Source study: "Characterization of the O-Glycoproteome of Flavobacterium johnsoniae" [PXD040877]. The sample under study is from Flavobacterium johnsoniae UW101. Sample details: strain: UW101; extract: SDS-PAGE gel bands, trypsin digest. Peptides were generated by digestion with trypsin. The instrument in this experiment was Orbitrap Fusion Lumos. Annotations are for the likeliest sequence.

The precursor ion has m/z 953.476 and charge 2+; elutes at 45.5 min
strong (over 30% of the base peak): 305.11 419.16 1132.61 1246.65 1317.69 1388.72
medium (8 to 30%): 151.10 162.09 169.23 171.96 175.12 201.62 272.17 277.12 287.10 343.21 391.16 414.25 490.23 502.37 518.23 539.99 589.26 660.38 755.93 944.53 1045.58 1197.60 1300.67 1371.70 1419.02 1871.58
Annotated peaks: y1 (175.12), y2 (272.17), y3 (343.21), y4 (414.25), y6 (660.38), y9 (944.53), y10 (1045.58), y11 (1132.61), y12 (1246.65), y13 (1317.69), y14 (1388.72), b2 (305.11), b3 (419.16), b4 (518.23), b5 (589.26), y13-NH3 (1300.67), y14-NH3 (1371.70), b2-H2O (287.10), a1 (162.09), a2 (277.12), a3 (391.16), a4 (490.23)
Assignment: [+42.0106]-FDNVAANSTNGLFVAAPR
Probability correct: 80%
Alternatives: anything else (confidence 20%)